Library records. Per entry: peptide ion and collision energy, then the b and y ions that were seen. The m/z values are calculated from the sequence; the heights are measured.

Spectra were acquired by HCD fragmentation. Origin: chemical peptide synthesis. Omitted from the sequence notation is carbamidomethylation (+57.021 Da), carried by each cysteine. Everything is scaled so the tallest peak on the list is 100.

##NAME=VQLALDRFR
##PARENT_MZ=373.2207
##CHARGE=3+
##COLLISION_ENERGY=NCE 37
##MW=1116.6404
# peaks
  175.12|61 [y1]
  228.13|18 [b2]
  239.65|100 [y3(2+)]
  297.16|10 [y4(2+)]
  322.19|46 [y2]
  353.70|17 [y5(2+)]
  389.22|52 [y6(2+)]
  445.76|54 [y7(2+)]
  478.29|13 [y3]
  509.79|9 [y8(2+)]
  593.32|3 [y4]
  706.40|3 [y5]
  777.44|4 [y6]
//

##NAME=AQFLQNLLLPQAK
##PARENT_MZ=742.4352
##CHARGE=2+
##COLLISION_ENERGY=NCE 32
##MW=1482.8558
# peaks
  147.11|3 [y1]
  200.10|47 [b2]
  218.15|8 [y2]
  346.21|3 [y3]
  347.17|26 [b3]
  443.26|100 [y4]
  460.26|4 [b4]
  556.35|19 [y5]
  588.31|1 [b5]
  669.43|13 [y6]
  782.51|6 [y7]
  815.44|3 [b7]
  896.56|12 [y8]
  928.53|2 [b8]
  1024.61|11 [y9]
  1137.70|7 [y10]
  1284.77|7 [y11]
//

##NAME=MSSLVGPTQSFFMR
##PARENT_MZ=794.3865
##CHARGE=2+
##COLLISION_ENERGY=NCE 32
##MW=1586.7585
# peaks
  175.12|6 [y1]
  219.08|6 [b2]
  306.11|10 [b3]
  306.16|2 [y2]
  419.20|7 [b4]
  453.23|3 [y3]
  507.25|4 [y8(2+)]
  535.76|2 [y9(2+)]
  600.30|3 [y4]
  687.33|7 [y5]
  815.39|4 [y6]
  916.43|3 [y7]
  1013.49|30 [y8]
  1070.51|100 [y9]
  1169.58|28 [y10]
  1282.66|2 [y11]
  1369.69|2 [y12]
//

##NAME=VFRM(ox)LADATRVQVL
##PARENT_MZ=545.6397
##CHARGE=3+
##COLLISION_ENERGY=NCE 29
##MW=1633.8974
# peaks
  132.10|28 [y1]
  231.17|11 [y2]
  247.14|2 [b2]
  275.64|3 [b4(2+)]
  332.19|7 [b5(2+)]
  367.70|6 [b6(2+)]
  403.25|2 [b3]
  425.22|10 [b7(2+)]
  460.74|1 [b8(2+)]
  550.28|3 [b4]
  589.31|8 [b10(2+)]
  614.40|4 [y5]
  638.85|10 [b11(2+)]
  663.36|8 [b5]
  694.89|8 [y12(2+)]
  702.87|100 [b12(2+)]
  715.45|11 [y6]
  734.40|5 [b6]
  752.41|48 [b13(2+)]
  768.42|8 [y13(2+)]
  786.48|10 [y7]
  849.43|7 [b7]
  901.51|25 [y8]
  972.55|3 [y9]
//

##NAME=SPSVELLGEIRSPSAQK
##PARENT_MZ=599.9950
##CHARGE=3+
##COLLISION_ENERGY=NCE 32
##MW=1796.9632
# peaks
  147.11|29 [y1]
  185.09|50 [b2]
  272.12|18 [b3]
  275.17|6 [y2]
  346.21|4 [y3]
  371.19|5 [b4]
  433.24|1 [y4]
  443.76|17 [y8(2+)]
  500.24|9 [b5]
  508.28|5 [y9(2+)]
  530.29|5 [y5]
  536.79|40 [y10(2+)]
  593.33|45 [y11(2+)]
  613.32|4 [b6]
  617.33|5 [y6]
  649.88|47 [y12(2+)]
  714.40|100 [y13(2+)]
  726.40|3 [b7]
  763.93|41 [y14(2+)]
  773.43|6 [y7]
  783.42|2 [b8]
  807.45|82 [y15(2+)]
  855.97|3 [y16(2+)]
  886.51|8 [y8]
  912.47|2 [b9]
  1015.55|4 [y9]
  1072.57|25 [y10]
  1185.66|9 [y11]
  1298.74|3 [y12]
  1427.79|2 [y13]
//

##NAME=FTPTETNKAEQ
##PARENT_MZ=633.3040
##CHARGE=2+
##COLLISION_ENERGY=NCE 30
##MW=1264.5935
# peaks
  147.08|24 [y1]
  249.12|12 [b2]
  276.12|1 [y2]
  475.25|2 [y4]
  509.25|100 [y9(2+)]
  559.77|6 [y10(2+)]
  560.27|3 [b10(2+)]
  589.29|5 [y5]
  690.34|10 [y6]
  819.38|13 [y7]
  920.43|17 [y8]
  1017.48|23 [y9]
  1118.53|2 [y10]
  1119.53|3 [b10]
//